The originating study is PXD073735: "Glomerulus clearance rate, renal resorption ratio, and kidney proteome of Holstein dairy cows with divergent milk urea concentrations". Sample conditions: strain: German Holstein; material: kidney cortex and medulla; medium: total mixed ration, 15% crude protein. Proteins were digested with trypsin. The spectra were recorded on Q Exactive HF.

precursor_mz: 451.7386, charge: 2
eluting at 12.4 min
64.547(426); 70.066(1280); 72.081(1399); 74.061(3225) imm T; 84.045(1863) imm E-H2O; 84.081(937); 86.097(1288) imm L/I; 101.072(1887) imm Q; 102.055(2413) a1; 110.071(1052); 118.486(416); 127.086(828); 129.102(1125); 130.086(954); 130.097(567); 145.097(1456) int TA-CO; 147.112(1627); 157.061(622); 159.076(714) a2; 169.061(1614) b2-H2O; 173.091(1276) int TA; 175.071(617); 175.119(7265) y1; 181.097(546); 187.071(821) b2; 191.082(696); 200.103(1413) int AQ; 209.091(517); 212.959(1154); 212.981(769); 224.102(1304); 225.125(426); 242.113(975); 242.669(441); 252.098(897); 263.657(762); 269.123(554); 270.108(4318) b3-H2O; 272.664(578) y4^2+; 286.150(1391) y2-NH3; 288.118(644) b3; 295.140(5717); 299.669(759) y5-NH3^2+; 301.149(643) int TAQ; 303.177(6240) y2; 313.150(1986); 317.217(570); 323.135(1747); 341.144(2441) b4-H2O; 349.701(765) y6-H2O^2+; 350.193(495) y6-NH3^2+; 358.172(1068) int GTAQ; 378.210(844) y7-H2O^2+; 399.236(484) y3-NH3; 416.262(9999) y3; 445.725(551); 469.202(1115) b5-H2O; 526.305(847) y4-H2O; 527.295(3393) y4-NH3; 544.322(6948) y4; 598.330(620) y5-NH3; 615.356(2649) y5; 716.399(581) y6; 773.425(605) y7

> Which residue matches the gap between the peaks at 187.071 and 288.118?
The separation is 101.047, consistent with threonine (T) at residue mass 101.048.

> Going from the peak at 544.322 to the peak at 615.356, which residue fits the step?
The residue mass of alanine (A) is 71.037, which matches the gap of 71.034.

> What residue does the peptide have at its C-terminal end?
Residue: arginine (R).

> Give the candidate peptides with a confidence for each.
{"EGTAQIQR": "99%"}

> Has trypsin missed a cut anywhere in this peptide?
No missed cleavages.